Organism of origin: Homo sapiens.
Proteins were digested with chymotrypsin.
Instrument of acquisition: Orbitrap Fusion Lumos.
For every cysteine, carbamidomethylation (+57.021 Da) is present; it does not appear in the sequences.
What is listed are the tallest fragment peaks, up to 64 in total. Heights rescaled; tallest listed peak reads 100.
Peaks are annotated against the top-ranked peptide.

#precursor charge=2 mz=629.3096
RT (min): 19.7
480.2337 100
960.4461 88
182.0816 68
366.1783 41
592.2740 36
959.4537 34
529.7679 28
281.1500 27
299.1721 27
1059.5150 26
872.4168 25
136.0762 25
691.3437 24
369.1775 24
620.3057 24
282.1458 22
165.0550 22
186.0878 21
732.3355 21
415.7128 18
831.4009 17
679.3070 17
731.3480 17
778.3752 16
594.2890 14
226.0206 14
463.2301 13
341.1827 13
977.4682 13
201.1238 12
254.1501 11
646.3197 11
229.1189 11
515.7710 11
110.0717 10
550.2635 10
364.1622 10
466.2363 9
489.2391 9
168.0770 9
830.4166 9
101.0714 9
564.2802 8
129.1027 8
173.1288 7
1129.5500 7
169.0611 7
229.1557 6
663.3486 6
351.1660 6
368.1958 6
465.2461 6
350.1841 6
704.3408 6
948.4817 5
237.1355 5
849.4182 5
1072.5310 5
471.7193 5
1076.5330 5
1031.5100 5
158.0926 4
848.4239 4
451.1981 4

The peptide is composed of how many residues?
The peptide is 11 residues long.

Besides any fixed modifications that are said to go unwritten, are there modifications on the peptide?
No.

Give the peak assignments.
182.08 = y1 +Y, 281.15 = y2 +V, 646.32 = y5 +HVE, 872.42 = y7 +PE, 959.45 = y8 +S, 480.23 = y8 2+, 1072.53 = y9 +L, 1129.55 = y10 +G, 186.09 = b2 +QG, 299.17 = b3 +L, 848.42 = b8, 977.47 = b9 +E, 489.24 = b9 2+, 1076.53 = b10 +V, 168.08 = b2-H2O, 169.06 = b2-NH3, 282.15 = b3-NH3, 368.20 = b4-H2O, 369.18 = b4-NH3, 465.25 = b5-H2O, 466.24 = b5-NH3, 594.29 = b6-H2O, 731.35 = b7-H2O, 732.34 = b7-NH3, 366.18 = b7-H2O 2+, 830.42 = b8-H2O, 831.40 = b8-NH3, 415.71 = b8-H2O 2+, 960.45 = b9-NH3, 1059.52 = b10-NH3, 529.77 = b10-H2O 2+, 101.07 = a1, 158.09 = a2, 620.31 = prec-H2O 2+, 173.13 = LS-CO internal, 201.12 = LS internal, 229.12 = VE internal, 237.14 = HV internal, 364.16 = PEH internal, 451.20 = SPEH internal, 463.23 = PEHV internal, 592.27 = PEHVE internal, 691.34 = PEHVEV internal, 110.07 = Imm-H, 136.08 = Imm-Y

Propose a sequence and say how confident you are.
QGLSPEHVEVY
Certainty: confident, 99%

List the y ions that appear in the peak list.
y1, y2, y5, y7, y8, y9 and y10.

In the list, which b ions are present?
b2, b3, b8, b9 and b10.

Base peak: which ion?
The ion y8 2+ accounts for m/z 480.2337: the last 8 residues (SPEHVEVY), charge 2+.

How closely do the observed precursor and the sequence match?
The theoretical value, m/z 629.3091, yields a relative error of +0.7 ppm.